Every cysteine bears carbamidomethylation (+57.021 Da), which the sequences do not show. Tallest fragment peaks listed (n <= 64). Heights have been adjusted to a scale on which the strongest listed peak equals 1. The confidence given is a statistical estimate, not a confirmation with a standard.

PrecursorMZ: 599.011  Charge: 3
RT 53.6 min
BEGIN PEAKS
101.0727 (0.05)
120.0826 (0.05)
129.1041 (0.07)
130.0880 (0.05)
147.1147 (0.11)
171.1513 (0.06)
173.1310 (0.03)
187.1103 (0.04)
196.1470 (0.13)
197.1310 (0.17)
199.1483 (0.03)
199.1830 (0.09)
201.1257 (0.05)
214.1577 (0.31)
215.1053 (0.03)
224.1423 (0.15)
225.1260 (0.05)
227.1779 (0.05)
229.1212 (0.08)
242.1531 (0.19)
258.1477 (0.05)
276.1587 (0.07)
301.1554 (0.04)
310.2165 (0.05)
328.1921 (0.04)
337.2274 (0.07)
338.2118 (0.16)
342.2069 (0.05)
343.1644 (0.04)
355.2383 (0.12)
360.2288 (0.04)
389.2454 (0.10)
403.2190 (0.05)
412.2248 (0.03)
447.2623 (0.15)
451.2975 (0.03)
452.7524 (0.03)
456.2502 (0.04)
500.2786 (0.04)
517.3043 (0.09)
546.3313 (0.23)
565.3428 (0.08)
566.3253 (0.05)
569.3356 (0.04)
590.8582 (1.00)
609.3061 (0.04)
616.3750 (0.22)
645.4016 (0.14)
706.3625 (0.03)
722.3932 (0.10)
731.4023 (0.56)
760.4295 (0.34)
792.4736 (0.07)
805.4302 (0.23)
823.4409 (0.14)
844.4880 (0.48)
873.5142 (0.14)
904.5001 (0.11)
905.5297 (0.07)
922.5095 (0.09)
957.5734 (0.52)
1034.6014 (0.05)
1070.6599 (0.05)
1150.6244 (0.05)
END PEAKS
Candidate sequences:
  VVTHDGITVLDVVSNVK	high
Species: Carnobacterium maltaromaticum; Neutral mass: 1794.011 Da
Assigned peaks: y1 +K 147.1147; y3 +NV 360.2288; y4 +S 447.2623; y5 +V 546.3313; y6 +V 645.4016; y7 +D 760.4295; y8 +L 873.5142; b2 +VV 199.1483; b6 609.3061; b7 +I 722.3932; b8 +T 823.4409; b8(2+) 412.2248; b9 +V 922.5095; b11 +LD 1150.6244; y1-H2O 129.1041; y1-NH3 130.0880; b8-H2O 805.4302; b8-H2O(2+) 403.2190; b9-H2O 904.5001; b9-H2O(2+) 452.7524; a2 171.1513; int. VSN 301.1554; int. VLD 328.1921
Probable second peptide in the scan: QLLLDVQLEK (2+, m/z 599.86): b2 242.1531; y2 276.1587; b3 355.2383; y3 389.2454; y4 517.3043; y5 616.3750; y6 731.4023; y7 844.4880; y8 957.5734; y9 1070.6599

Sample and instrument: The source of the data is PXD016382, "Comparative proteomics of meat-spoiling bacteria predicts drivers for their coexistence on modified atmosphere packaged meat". Sample details: material: bacterial cells; medium: meat simulation medium; time: exponential growth phase. Digested with trypsin. Measured on Q Exactive HF-X (HCD).